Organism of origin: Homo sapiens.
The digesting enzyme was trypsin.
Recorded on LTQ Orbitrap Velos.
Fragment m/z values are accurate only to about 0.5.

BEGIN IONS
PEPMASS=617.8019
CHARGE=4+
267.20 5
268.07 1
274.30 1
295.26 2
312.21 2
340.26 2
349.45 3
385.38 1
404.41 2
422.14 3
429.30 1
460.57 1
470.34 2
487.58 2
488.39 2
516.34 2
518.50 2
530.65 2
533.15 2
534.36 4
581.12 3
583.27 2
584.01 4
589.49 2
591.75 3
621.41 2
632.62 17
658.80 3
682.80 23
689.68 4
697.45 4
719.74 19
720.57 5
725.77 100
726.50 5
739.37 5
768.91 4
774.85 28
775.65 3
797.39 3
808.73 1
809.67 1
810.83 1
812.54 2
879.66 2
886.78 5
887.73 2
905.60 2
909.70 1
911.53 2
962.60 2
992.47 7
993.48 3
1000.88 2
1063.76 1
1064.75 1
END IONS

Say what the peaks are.
- 267.20: a_2
- 349.45: y_6++
- 534.36: y_5
- 584.01: y_10++
- 632.62: y_11++
- 682.80: y_18+++
- 689.68: y_12++
- 697.45: y_6
- 719.74: y_19-H2O+++ or y_19-NH3+++
- 725.77: y_19+++
- 774.85: y_20+++
- 992.47: b_8
- 993.48: b_8 M+1

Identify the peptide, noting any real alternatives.
  FFEARPEDVNPPKEDYGSSKR	firm

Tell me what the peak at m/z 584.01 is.
It is y_10++ at m/z 584.01: the last 10 residues (PKEDYGSSKR), charge 2+.

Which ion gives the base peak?
The ion y_19+++ gives the peak at m/z 725.77; it corresponds to the last 19 residues (EARPEDVNPPKEDYGSSKR), charge 3+.

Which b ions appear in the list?
b8.

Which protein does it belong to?
SH3 and PX domain-containing protein 2A (SH3PXD2A, Q5TCZ1), residues 120 to 140.